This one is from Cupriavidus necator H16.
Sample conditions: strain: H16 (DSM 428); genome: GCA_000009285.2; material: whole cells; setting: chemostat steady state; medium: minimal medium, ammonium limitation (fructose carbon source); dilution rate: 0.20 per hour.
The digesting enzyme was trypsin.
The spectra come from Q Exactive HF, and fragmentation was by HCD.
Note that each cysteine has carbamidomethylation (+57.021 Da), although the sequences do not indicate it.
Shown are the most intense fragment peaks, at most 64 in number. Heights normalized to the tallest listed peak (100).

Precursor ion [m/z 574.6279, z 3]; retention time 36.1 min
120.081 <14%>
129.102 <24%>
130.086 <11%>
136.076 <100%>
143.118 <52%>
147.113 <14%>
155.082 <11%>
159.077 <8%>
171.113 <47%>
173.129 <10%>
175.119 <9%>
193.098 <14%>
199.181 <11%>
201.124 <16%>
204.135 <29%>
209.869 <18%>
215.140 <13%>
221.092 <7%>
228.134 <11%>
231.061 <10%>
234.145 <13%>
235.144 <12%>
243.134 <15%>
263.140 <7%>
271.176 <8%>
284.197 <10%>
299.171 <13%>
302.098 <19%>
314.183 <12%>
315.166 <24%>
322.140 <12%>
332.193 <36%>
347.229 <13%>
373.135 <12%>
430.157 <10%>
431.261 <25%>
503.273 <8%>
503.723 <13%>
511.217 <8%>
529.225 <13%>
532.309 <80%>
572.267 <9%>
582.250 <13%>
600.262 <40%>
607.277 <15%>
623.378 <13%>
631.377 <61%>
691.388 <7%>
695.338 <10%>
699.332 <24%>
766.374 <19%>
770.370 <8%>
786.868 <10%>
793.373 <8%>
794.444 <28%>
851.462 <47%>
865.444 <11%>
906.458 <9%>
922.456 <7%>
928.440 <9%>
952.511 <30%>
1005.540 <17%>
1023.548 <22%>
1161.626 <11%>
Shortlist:
- VAN[Deamidated]DAAGVATGYVTVQGK (confidence 0.90)
Formula: C74H120N20O27
Matched intensity: 76%
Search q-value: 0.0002
Protein match: Flagellin (fliC, Q0JYN2)
Protein positions: 288-305
Taxon: Cupriavidus necator
Neutral mass: 1720.862 Da
Matched peaks: y1-H2O 129.102, y1-NH3 130.086, immonium Y 136.076, a2 143.118, y1 147.113, internal TG 159.077, b2 171.113, internal VT-CO 173.129, internal GY-CO 193.098, internal VT 201.124, y2 204.135, internal GY 221.092, internal VQ 228.134, internal N[Deamidated]D 231.061, internal YV-CO 235.144, internal YV 263.140, internal AAGV 299.171, internal AN[Deamidated]D 302.098, y3-H2O 314.183, y3-NH3 315.166, internal TGY 322.140, y3 332.193, internal AN[Deamidated]DA 373.135, y4 431.261, y10-H2O++ 503.273, y5 532.309, a7 572.267, b7-H2O 582.250, b7 600.262, y6 631.377, b8 699.332, b9 770.370, y7 794.444, y8 851.462, b11 928.440, y9 952.511, y10-H2O 1005.540, y10 1023.548, y12-H2O 1161.626